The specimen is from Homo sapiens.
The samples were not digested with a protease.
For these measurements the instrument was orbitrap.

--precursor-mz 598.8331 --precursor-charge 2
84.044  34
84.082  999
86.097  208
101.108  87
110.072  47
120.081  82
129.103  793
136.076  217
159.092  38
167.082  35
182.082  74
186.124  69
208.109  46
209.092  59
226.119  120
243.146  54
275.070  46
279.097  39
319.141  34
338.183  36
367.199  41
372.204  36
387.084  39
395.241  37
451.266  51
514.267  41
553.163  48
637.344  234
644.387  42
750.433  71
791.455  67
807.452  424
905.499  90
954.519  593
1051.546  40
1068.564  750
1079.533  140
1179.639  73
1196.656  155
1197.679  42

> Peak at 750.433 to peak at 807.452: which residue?
The step is 57.019; glycine (G) has residue mass 57.021 and matches it.

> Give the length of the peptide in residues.
Residue count: 9.

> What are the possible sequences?
KNFGIWLRY (confident)

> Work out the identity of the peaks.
[(84.082, "imm K-NH3"), (86.097, "imm L/I"), (101.108, "a1"), (120.081, "imm F"), (136.076, "imm Y"), (159.092, "imm W"), (182.082, "y1"), (226.119, "b2-NH3"), (243.146, "b2"), (319.141, "internal NFG"), (338.183, "y2"), (372.204, "b3-H2O"), (451.266, "y3"), (637.344, "y4"), (750.433, "y5"), (807.452, "y6"), (954.519, "y7"), (1051.546, "y8-NH3"), (1068.564, "y8"), (1196.656, "parent")]

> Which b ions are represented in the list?
b2.

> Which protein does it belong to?
Large ribosomal subunit protein eL20 (RPL18A, Q02543), residues 76 to 84.

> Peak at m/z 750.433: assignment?
The ion at m/z 750.433 is y5, corresponding to the last 5 residues (IWLRY), charge 1+.

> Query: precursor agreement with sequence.
By calculation the m/z is 598.8324, which means an error of +1.2 ppm.